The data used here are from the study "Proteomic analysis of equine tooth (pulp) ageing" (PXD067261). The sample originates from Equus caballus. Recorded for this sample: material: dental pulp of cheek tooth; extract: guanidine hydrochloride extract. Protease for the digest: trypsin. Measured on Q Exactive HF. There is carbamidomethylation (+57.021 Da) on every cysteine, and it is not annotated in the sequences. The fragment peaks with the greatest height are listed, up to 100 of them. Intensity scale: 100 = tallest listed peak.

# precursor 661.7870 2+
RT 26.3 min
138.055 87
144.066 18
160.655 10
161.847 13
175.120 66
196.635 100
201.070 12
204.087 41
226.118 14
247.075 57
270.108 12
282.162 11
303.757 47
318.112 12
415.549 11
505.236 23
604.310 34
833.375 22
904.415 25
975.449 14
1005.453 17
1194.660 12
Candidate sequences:
#1 MDATANDVTNDR [firm, 99%]
Calculated monoisotopic mass: 1321.5568 Da; Matched intensity: 39%; Cleavages seen: 7 of 11; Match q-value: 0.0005; Source protein: Protein disulfide-isomerase (PDIA4, F6WGL8); Taxon: Equus caballus; Observed mass: 1321.559 Da
Identified fragments: 175.120 y1, 247.075 b2, 604.310 y5, 904.415 y8, 505.236 y4, 833.375 y7, 1005.453 y9, 318.112 b3